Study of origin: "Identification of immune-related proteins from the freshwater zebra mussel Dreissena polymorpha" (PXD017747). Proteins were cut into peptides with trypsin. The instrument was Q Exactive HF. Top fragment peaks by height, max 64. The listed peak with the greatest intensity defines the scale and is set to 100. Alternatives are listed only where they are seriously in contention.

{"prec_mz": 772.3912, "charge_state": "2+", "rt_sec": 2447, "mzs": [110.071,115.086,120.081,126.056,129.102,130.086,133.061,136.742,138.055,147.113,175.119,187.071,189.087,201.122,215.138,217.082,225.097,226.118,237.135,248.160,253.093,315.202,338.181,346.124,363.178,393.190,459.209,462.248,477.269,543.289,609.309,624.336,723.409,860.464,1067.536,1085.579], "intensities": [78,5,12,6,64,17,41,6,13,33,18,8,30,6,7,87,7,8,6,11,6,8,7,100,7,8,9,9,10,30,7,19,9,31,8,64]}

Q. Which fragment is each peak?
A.
ion	m/z
imm H	110.071
imm F	120.081
y1-H2O	129.102
y1-NH3	130.086
y1	147.113
a2	189.087
b2	217.082
internal PQ	226.118
internal HV	237.135
y2	248.160
b3	346.124
internal PQH	363.178
b4	459.209
internal PQHV	462.248
y4	477.269
y9++	543.289
y5	624.336
y6	723.409
y7	860.464
b9	1067.536
y9	1085.579

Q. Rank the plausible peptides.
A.
* SEELPQHVFTQTK (confidence 99%)

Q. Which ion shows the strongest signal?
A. m/z 346.124 represents b3, namely the first 3 residues (SEE), charge 1+.